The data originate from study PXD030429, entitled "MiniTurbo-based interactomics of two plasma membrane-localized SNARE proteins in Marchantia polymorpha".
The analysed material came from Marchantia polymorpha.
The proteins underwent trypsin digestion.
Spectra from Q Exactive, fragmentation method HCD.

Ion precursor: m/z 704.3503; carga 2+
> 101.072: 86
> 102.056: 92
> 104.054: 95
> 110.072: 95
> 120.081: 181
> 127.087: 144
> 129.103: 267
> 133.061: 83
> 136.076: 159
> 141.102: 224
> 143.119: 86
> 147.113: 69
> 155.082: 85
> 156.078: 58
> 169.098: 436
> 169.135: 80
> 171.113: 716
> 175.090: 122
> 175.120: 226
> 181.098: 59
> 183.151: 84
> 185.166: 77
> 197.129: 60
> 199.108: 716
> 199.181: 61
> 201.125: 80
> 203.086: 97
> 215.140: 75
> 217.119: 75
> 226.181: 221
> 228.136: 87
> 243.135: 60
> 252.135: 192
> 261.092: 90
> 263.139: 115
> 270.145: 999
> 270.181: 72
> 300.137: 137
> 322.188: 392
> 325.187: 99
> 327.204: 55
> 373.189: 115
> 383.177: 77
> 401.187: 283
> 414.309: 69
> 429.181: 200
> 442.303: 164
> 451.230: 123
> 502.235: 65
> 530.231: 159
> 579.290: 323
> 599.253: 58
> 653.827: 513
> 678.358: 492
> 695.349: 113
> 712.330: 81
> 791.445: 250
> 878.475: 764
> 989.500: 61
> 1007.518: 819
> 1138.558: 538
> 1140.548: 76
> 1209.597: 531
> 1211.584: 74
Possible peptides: {"TPAMESLVQEFR": "confident, 99%"}
Chemical formula: C61H98N16O20S
Precursor mass error: -0.3 ppm
Backbone bonds with an ion: 11 of 11
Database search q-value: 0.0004
Neutral mass: 1406.686 Da
Order taken from the database: none
Ion assignments:
> 101.072: 86 = imm. Q
> 102.056: 92 = imm. E
> 104.054: 95 = imm. M
> 110.072: 95 = unknown
> 120.081: 181 = imm. F
> 127.087: 144 = unknown
> 129.103: 267 = unknown
> 133.061: 83 = unknown
> 136.076: 159 = unknown
> 141.102: 224 = internal PA-CO
> 143.119: 86 = unknown
> 147.113: 69 = unknown
> 155.082: 85 = unknown
> 156.078: 58 = unknown
> 169.098: 436 = internal PA
> 169.135: 80 = unknown
> 171.113: 716 = a2
> 175.090: 122 = internal AM-CO
> 175.120: 226 = y1
> 181.098: 59 = b2-H2O
> 183.151: 84 = unknown
> 185.166: 77 = unknown
> 197.129: 60 = unknown
> 199.108: 716 = b2
> 199.181: 61 = unknown
> 201.125: 80 = internal SL
> 203.086: 97 = internal AM
> 215.140: 75 = unknown
> 217.119: 75 = unknown
> 226.181: 221 = unknown
> 228.136: 87 = internal VQ
> 243.135: 60 = unknown
> 252.135: 192 = b3-H2O
> 261.092: 90 = internal ME
> 263.139: 115 = unknown
> 270.145: 999 = b3
> 270.181: 72 = unknown
> 300.137: 137 = internal PAM
> 322.188: 392 = y2
> 325.187: 99 = unknown
> 327.204: 55 = unknown
> 373.189: 115 = a4
> 383.177: 77 = b4-H2O
> 401.187: 283 = b4
> 414.309: 69 = unknown
> 429.181: 200 = internal PAME
> 442.303: 164 = unknown
> 451.230: 123 = y3
> 502.235: 65 = a5
> 530.231: 159 = b5
> 579.290: 323 = y4
> 599.253: 58 = b6-H2O
> 653.827: 513 = y11(2+)
> 678.358: 492 = y5
> 695.349: 113 = p-H2O(2+)
> 712.330: 81 = b7-H2O
> 791.445: 250 = y6
> 878.475: 764 = y7
> 989.500: 61 = y8-H2O
> 1007.518: 819 = y8
> 1138.558: 538 = y9
> 1140.548: 76 = unknown
> 1209.597: 531 = y10
> 1211.584: 74 = unknown